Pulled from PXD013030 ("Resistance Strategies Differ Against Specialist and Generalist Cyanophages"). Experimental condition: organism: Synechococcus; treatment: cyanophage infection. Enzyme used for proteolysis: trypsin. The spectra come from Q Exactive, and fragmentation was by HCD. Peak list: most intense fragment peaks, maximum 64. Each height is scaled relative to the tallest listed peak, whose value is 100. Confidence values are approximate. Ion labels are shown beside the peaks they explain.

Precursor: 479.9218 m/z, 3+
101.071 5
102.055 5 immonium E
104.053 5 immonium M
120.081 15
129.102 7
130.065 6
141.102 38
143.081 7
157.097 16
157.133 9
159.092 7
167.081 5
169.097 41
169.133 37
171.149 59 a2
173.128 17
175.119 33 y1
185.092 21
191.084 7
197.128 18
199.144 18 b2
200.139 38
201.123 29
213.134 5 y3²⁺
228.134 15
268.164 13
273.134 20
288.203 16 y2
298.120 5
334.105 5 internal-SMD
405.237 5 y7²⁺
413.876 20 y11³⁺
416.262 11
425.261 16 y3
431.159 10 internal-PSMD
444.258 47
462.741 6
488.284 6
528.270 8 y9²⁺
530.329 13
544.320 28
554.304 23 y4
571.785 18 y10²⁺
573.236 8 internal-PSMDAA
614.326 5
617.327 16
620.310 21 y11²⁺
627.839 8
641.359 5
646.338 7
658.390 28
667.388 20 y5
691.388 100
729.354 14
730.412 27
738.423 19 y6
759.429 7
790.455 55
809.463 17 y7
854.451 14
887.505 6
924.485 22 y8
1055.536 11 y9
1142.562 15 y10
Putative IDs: {"VVPSMDAALEHIR": "99%"}
Molecular formula: C62H104N18O19S
Share of listed intensity explained: 33%
Bond coverage: 11 of 12
Measured neutral mass: 1436.744 Da
Order taken from the database: none